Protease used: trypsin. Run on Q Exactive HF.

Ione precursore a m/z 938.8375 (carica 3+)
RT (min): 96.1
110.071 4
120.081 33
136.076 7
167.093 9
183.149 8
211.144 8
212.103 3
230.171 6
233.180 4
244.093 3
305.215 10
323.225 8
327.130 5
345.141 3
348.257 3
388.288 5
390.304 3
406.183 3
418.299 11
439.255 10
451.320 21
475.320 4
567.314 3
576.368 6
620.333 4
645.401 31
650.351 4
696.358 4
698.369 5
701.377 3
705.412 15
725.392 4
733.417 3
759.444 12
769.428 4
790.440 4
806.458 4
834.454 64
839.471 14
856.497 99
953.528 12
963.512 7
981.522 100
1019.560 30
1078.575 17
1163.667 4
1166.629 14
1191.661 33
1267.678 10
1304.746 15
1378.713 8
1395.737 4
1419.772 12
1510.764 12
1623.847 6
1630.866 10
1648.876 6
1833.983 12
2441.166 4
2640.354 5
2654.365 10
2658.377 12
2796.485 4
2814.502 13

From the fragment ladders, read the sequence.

At charge 3+, a precursor m/z of 938.8375 gives a neutral mass of 2813.491 Da.

For the y series, read from the C-terminus and start from water plus a proton (19.018):
y1 451.320: +432.302 = K(+304.21)
y2 645.401: +194.081 = H(+57.02)
y3 759.444: +114.043 = N
y4 856.497: +97.053 = P
y5 1019.560: +163.063 = Y
y6 1166.629: +147.069 = F
y7 1267.678: +101.049 = T
y8 1395.737: +128.059 = Q
y9 1510.764: +115.027 = D
y10 1623.847: +113.083 = L/I
y12 1833.983: +210.136 = perhaps L/I + P (order unknown)
Going from the last y ion to the whole peptide (MH+): 980.51 = an unresolved gap

The b ions, taken from the N-terminus, build up from a proton (1.007):
b1 418.299: +417.292 = L/I with the terminal +304.21
b2 475.320: +57.021 = G
b3 576.368: +101.048 = T
b4 705.412: +129.044 = E
b5 834.454: +129.042 = E
b6 981.522: +147.068 = F
b7 1078.575: +97.053 = P
b8 1191.661: +113.086 = L/I
b9 1304.746: +113.085 = L/I
b10 1419.772: +115.026 = D
b12 1648.876: +229.104 = perhaps Q + T (order unknown)

Calculated mass 2813.489 Da; matched peptide [TMTpro]-LGTEEFPLIDQTFYPNH[Carbamidomethyl]K[TMTpro]. The ladders do not distinguish L from I.

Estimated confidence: very likely, 90%
Assigned peaks: 110.071 is imm H | 120.081 is imm F | 136.076 is imm Y | 183.149 is int(PL-CO) | 211.144 is int(PL) | 212.103 is int(PN) | 244.093 is int(DQ) | 305.215 is tag ion | 327.130 is int(DQT-H2O) | 345.141 is int(DQT) | 390.304 is a1 | 406.183 is int(PNH[Carbamidomethyl]) | 418.299 is b1 | 439.255 is int(PLID) | 451.320 is y1 | 475.320 is b2 | 567.314 is int(PLIDQ) | 576.368 is b3 | 645.401 is y2 | 698.369 is y8 2+ | 705.412 is b4 | 759.444 is y3 | 806.458 is a5 | 834.454 is b5 | 839.471 is y4-NH3 | 856.497 is y4 | 953.528 is a6 | 963.512 is b6-H2O | 981.522 is b6 | 1019.560 is y5 | 1078.575 is b7 | 1163.667 is a8 | 1166.629 is y6 | 1191.661 is b8 | 1267.678 is y7 | 1304.746 is b9 | 1378.713 is y8-NH3 | 1395.737 is y8 | 1419.772 is b10 | 1510.764 is y9 | 1623.847 is y10 | 1630.866 is b12-H2O | 1648.876 is b12 | 1833.983 is y12 | 2814.502 is precursor